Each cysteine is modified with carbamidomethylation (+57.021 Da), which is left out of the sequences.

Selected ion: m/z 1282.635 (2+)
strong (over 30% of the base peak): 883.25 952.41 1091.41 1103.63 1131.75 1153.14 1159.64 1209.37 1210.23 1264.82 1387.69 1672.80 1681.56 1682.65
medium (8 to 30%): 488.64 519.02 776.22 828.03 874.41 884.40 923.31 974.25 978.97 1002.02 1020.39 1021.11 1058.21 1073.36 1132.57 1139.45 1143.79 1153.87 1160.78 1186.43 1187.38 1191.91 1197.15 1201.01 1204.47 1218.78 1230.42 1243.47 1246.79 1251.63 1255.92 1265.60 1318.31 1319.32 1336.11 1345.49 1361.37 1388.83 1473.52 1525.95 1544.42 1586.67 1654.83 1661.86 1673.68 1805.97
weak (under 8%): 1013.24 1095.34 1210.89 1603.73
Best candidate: [Acetyl]-MEVPRLDHALNSPTSPCEEVIK [99%]
Elemental formula: C109H178N30O37S2; Theoretical neutral mass: 2563.2411 Da; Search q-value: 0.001; Protein's organism: Homo sapiens
Explained peaks: b7 (883.25), b21++ (1209.37), b20++ (1153.14), y15 (1681.56), b19++ (1103.63), b15-H2O (1672.80), y20++ (1131.75), y10 (1159.64), b9 (1091.41), y15 M+1 (1682.65), b10 (1204.47), b7 M+1 (884.40), y13 (1473.52), y10 M+1 (1160.78), y14 (1544.42), b8 (1020.39), b14-NH3 (1586.67), y7 (874.41), b10-NH3 (1187.38), b10-H2O (1186.43), b9-H2O (1073.36), b14 (1603.73)

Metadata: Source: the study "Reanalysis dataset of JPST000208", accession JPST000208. This one is from Homo sapiens. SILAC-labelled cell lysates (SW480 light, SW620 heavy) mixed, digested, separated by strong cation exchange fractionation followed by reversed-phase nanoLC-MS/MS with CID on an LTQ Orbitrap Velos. Conditions of this sample: material: cultured cells; health: colorectal cancer; mixed cell lines: SW480 (non-metastatic) and SW620 (metastatic). Digestion of the proteins employed trypsin. Run on LTQ Orbitrap Velos. Low-resolution MS/MS; allow 0.5 m/z on fragment masses.